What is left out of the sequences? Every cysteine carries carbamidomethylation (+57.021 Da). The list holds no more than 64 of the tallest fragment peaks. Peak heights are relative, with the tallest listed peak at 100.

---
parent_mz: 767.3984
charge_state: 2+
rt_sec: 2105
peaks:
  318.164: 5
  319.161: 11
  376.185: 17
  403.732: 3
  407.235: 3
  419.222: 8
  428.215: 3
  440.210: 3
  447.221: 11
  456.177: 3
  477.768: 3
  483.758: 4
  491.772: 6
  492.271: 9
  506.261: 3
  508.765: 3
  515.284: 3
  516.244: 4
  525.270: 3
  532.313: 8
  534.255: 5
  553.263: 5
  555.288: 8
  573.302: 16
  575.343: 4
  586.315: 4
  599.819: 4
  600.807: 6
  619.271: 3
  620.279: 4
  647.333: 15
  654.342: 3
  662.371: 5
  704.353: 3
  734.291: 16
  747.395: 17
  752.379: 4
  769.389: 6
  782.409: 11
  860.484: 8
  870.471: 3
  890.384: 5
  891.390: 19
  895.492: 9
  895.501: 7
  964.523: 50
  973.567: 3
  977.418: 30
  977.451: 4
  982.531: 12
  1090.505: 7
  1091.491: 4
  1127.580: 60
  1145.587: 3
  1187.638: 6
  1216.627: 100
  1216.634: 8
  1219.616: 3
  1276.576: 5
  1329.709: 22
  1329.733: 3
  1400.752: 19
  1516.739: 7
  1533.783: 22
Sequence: RPLTDAQLSYALAD
Match probability: 0.99
PTMs: none; Monoisotopic mass: 1532.7835 Da; Precursor mass error: -0.8 ppm; Cleavages seen: 7 of 13; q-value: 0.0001
Interpreted peaks:
b10-H2O	1127.580
b9-H2O	964.523
b12	1329.709
precursor	1533.783
b13	1400.752
b10++	573.302
b9	982.531
b7	782.409
b11	1216.634
b8	895.501
b9++	491.772
y3	318.164
y5-H2O	534.255
y7	752.379
b11-H2O++	599.819
b10	1145.587
int(DAQL)	428.215

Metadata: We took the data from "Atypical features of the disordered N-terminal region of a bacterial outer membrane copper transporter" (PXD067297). Derived from Caulobacter vibrioides NA1000. Cleavage enzyme: trypsin. Instrument for these spectra: timsTOF Pro.